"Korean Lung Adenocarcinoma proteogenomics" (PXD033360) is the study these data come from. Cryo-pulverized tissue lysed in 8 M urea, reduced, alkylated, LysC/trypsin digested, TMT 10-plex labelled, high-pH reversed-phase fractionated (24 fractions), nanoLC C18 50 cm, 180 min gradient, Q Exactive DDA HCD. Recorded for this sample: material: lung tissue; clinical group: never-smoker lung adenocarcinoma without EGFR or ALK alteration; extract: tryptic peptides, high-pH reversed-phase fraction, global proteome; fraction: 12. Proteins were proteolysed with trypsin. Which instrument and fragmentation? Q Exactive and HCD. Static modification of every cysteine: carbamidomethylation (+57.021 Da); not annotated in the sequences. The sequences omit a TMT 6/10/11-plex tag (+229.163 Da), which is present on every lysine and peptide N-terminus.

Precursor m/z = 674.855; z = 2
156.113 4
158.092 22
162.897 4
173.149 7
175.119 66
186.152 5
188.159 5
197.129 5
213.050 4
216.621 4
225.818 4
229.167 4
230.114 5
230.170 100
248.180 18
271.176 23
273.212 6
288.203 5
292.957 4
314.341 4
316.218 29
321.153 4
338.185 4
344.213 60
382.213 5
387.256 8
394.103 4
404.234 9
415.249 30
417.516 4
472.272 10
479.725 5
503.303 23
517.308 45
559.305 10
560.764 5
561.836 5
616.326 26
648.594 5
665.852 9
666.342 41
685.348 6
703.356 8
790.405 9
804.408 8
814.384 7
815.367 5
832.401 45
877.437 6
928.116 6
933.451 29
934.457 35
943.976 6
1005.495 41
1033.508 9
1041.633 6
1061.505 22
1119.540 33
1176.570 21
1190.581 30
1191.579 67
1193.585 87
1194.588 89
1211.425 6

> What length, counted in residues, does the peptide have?
It has 11 residues.

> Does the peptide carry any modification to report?
No, none.

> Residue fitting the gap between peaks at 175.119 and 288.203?
That is a gap of 113.084, so it matches leucine or isoleucine (L/I) (residue mass 113.084).

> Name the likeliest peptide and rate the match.
NAGSGSETQLR
Conf.: 0.99

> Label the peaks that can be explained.
y1-NH3 at 158.09, y1 at 175.12, int. TQ at 230.11, whole tag at 230.17, y2-NH3 at 271.18, y2 at 288.20, a1 at 316.22, b1 at 344.21, a2 at 387.26, b2 at 415.25, b3 at 472.27, y4 at 517.31, b4 at 559.31, b5 at 616.33, p-H2O^2 at 665.85, p-NH3^2 at 666.34, b6-H2O at 685.35, b6 at 703.36, y7 at 790.41, a7 at 804.41, b7-H2O at 814.38, b7-NH3 at 815.37, b7 at 832.40, y8 at 877.44, b8 at 933.45, y9 at 934.46, y10 at 1005.50, a9 at 1033.51, b9 at 1061.51

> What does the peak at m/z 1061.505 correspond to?
At m/z 1061.505: b9, corresponding to the first 9 residues (NAGSGSETQ), charge 1+.

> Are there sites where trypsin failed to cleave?
It has none.